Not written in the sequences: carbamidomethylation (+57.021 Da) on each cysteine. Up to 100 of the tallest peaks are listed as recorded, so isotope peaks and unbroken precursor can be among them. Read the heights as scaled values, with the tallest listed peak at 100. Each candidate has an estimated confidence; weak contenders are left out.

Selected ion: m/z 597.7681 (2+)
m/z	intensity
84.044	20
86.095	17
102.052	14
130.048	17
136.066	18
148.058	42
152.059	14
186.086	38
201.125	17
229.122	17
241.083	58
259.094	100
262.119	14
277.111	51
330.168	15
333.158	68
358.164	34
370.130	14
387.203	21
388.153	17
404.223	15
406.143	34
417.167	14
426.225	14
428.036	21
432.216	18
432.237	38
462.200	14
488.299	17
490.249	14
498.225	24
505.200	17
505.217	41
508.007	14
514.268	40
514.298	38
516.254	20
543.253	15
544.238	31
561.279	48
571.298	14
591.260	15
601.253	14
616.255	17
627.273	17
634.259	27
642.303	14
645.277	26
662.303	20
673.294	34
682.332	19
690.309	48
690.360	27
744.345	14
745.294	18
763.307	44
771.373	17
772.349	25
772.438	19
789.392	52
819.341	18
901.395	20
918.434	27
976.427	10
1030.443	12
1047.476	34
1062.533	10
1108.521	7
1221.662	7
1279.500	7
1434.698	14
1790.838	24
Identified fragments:
y1 +E	148.058
y3 +EE	406.143
y4 +V	505.217
y5 +E	634.259
y6 +E	763.307
b2 +AN	186.086
b3 +F	333.158
b4 +V	432.216
b5 +E	561.279
b6 +E	690.309
b7 +V	789.392
b8 +E	918.434
b9 +E	1047.476
y1-H2O	130.048
y2-H2O	259.094
y5-H2O	616.255
y6-H2O	745.294
b5-H2O	543.253
b5-NH3	544.238
b6-NH3	673.294
b7-H2O	771.373
b7-NH3	772.349
b8-NH3	901.395
b9-NH3	1030.443
int VE-CO	201.125
int VE	229.122
int NF	262.119
int VEE	358.164
E-H2O immonium	84.044
Proposed peptide: ANFVEEVEEE (confidence 0.99)
Modified residues: none | Formula: C51H75N11O22 | Theoretical neutral mass: 1193.5088 Da | Precursor mass error: +10.7 ppm | Share of listed intensity explained: 53% | Backbone bonds with an ion: 8 of 9 | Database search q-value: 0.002 | From protein: Ribosome-associated factor Y (yfiA, P0AD51) | Position in protein: 104-113 | Observed mass: 1193.522 Da | Cleavage: one end was not made by the enzyme | Order not fixed by the main ion series: A1-N2

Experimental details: The sample is from Escherichia coli. Sample conditions: extract: phosphopeptide enrichment. Proteins were subjected to digestion with trypsin. Mass spectrometer used: TripleTOF 5600.